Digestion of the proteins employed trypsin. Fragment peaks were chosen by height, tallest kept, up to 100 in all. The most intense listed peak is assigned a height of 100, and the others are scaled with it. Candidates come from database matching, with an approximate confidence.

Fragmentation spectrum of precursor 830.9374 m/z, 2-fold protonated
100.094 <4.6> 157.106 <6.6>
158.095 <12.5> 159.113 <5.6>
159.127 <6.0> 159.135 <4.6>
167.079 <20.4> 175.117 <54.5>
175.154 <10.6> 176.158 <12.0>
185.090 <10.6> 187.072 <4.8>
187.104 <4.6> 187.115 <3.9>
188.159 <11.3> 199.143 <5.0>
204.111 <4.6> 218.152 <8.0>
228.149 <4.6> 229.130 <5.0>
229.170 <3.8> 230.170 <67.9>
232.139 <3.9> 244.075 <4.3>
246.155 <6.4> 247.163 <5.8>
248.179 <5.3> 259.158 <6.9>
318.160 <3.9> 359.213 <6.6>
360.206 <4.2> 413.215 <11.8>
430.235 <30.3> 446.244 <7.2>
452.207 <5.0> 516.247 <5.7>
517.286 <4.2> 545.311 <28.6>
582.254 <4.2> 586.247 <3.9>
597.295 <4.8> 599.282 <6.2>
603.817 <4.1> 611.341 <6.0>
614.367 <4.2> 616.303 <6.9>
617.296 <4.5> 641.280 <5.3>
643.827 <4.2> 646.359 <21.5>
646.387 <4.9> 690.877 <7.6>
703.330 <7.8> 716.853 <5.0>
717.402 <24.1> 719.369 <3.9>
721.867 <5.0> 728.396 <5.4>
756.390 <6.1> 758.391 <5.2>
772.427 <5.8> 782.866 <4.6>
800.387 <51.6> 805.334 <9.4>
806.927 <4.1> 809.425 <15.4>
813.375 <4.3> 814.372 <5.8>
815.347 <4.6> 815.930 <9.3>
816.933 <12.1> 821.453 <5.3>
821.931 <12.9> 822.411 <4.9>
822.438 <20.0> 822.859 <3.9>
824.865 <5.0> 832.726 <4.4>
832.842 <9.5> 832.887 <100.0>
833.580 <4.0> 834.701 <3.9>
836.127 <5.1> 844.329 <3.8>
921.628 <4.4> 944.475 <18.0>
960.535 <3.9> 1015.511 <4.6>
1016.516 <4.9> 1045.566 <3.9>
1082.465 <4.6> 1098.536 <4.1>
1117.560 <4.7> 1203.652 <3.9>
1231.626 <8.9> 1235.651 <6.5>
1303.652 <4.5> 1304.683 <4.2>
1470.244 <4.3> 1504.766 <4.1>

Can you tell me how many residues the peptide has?
The peptide is 14 residues long.

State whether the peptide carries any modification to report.
Yes, the peptide is modified: a TMT 6/10/11-plex tag on the N-terminus.

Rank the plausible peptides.
1. (tmt)-ESVTALQSGEPSAR: firm, 99%

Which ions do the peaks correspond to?
y1-H2O+ 157.106; y1-NH3+ 158.095; y1+ 175.117; y2-NH3+ 229.130; whole tag 230.170; y2+ 246.155; b1+ 359.213; y4-NH3+ 413.215; y4+ 430.235; b2+ 446.244; b3+ 545.311; y6-NH3+ 599.282; y6+ 616.303; b4+ 646.359; y7+ 703.330; b5+ 717.402; y8-H2O+ 813.375; y8-NH3+ 814.372; parent-H2O++ 821.931; parent-NH3++ 822.411; parent-H2O++ isotope 822.438; y9+ 944.475; y10+ 1015.511; y10+ isotope 1016.516; b8+ 1045.566; y11-H2O+ 1098.536; b10+ 1231.626

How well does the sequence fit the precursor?
Compared with the calculated m/z (830.9388), the error amounts to -1.7 ppm.

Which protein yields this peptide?
arginine--tRNA ligase (HaLaN_09114, A0A699YST7, Haematococcus lacustris), residues 144 to 157 (shared; other genes: 1).